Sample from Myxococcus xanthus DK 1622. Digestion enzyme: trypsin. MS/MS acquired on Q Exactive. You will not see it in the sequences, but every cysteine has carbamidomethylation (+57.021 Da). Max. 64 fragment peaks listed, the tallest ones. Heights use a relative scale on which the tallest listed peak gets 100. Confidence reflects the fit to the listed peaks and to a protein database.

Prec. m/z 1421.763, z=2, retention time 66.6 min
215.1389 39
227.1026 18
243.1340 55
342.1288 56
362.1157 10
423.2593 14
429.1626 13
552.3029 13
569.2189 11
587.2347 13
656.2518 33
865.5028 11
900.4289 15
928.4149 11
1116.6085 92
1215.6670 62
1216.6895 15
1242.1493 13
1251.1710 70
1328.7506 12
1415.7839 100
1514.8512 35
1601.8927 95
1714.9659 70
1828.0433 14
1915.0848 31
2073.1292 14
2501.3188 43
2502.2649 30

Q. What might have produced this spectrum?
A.
  EIVPEDSSASLLSVSIVGGHLSLEYLK: 0.99

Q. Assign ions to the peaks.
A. 215.1389 = a2, 227.1026 = internal-PE, 243.1340 = b2, 342.1288 = internal-PED, 423.2593 = y3, 429.1626 = internal-PEDS, 552.3029 = y4, 865.5028 = y7, 900.4289 = a9, 928.4149 = b9, 1116.6085 = y10, 1215.6670 = y11, 1242.1493 = y24-18(2+), 1251.1710 = y24(2+), 1328.7506 = y12, 1415.7839 = y13, 1514.8512 = y14, 1601.8927 = y15, 1714.9659 = y16, 1828.0433 = y17, 1915.0848 = y18, 2073.1292 = y20, 2501.3188 = y24

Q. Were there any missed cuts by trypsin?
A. There are none.

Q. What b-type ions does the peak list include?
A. b2 and b9.